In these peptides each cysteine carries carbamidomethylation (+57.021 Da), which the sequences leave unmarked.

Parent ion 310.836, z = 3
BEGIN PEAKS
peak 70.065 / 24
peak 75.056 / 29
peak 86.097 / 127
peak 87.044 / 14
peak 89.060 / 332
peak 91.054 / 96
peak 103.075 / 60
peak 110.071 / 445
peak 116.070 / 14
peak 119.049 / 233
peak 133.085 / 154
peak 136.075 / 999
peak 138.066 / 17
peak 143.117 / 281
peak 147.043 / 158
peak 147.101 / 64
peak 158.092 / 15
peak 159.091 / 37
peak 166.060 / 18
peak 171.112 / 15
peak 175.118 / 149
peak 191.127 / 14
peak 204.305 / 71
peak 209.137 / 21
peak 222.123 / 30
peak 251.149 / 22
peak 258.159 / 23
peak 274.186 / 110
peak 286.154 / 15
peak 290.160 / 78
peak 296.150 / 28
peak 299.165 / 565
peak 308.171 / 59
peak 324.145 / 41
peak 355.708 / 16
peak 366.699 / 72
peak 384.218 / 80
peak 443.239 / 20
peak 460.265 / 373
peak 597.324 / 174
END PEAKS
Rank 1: YGIHWVR [0.99]
Monoisotopic mass: 929.4872 Da
Explained intensity: 71%
Bond coverage: 6 of 6
Peptide ends: one end was not made by the enzyme
Matched peaks: immonium Y = 136.08; y_4++ = 299.17; immonium H = 110.07; y_3 = 460.27; internal GI-CO = 143.12; y_4 = 597.32; y_1 = 175.12; immonium L/I = 86.10; y_2 = 274.19; y_6++ = 384.22; internal GIH = 308.17; internal HW = 324.15; immonium W = 159.09; y_3-NH3++ = 222.12; internal HW-CO = 296.15; internal WV-CO = 258.16; internal IH = 251.15; y_3-NH3 = 443.24; y_5++ = 355.71; internal GI = 171.11; y_1-NH3 = 158.09; internal WV = 286.15

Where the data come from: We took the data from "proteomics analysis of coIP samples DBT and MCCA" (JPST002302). Sample organism: Mus musculus. Experimental condition: treatment: anti-MCCA antibody pull-down. Digest: trypsin. Acquired on Q Exactive with HCD.